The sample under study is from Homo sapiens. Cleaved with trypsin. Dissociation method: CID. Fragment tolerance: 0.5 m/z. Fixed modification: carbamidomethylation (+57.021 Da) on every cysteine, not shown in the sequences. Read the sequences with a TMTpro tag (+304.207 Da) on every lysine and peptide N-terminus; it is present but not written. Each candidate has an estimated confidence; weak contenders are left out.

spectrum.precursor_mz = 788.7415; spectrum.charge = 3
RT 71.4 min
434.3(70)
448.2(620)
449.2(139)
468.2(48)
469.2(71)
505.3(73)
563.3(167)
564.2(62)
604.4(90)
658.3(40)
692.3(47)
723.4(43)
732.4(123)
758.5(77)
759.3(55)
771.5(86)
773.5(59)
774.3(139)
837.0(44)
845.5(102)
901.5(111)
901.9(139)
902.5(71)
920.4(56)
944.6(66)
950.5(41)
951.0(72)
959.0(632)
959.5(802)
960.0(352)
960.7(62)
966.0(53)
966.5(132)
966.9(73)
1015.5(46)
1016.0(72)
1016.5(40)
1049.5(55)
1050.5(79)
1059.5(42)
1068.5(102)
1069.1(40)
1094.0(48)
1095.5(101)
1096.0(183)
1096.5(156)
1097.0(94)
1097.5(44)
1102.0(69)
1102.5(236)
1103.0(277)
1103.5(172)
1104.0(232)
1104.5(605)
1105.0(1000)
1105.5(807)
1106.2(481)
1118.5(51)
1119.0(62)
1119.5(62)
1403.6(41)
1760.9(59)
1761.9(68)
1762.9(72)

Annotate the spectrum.
y(3) 448.2; y(4) 563.3; y(5) 692.3; y(7) 920.4; y(8) 1049.5; y(14) 1760.9; y(16)^2 966.5; b(1) 434.3; b(2) 505.3; b(3) 604.4; b(4) 732.4; b(5) 845.5; b(6) 944.6; b(9)^2 658.3; b(12)^2 837.0; b(13)^2 901.9; b(14)^2 959.5; b(15)^2 1015.5; b(16)^2 1096.0; y(6)-NH3 774.3; y(11)-NH3 1403.6; y(3) M+1 449.2; y(4) M+1 564.2; y(14) M+1 1761.9

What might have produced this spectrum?
1. EAVQLVNTREEVEDLCR (0.99)

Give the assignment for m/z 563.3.
Ion: y(4). m/z: 563.3. Corresponds to the last 4 residues (DLCR), charge 1+.

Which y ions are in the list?
y3, y4, y5, y7, y8, y14 and y16.